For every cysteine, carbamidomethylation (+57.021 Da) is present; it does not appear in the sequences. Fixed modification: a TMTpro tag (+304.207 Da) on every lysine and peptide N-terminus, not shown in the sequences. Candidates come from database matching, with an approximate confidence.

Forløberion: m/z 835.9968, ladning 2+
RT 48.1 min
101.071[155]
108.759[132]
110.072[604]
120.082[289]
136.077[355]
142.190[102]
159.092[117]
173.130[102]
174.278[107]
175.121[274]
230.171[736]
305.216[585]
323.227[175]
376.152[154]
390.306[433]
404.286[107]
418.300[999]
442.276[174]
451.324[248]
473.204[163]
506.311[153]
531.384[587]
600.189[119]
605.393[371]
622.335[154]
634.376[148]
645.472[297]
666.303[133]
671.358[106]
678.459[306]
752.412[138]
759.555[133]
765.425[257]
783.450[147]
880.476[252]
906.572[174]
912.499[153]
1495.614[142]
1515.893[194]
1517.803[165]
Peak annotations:
m/z 418.300: b1
m/z 531.384: b2
m/z 305.216: cleaved tag
m/z 390.306: a1
m/z 605.393: y3
m/z 678.459: b3
m/z 120.082: imm F
m/z 765.425: y4
m/z 451.324: y1
m/z 906.572: b5
Likeliest peptide: LIFIDCPGK
P(correct): 99%
Other candidates: none
Mods: only the fixed ones
Chemical formula: C65[13C]14H129N13[15N]4O19S
Intensity explained: 42%
Cleavages seen: 6 of 8
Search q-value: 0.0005
Taxon: Mus musculus
Neutral mass: 1669.979 Da
Residues the ladder does not order: I4-D5, P7-G8

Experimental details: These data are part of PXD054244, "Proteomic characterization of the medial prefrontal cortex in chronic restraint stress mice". The biological source of the sample is Mus musculus. Digestion enzyme: trypsin. Instrument for these spectra: Orbitrap Fusion Lumos.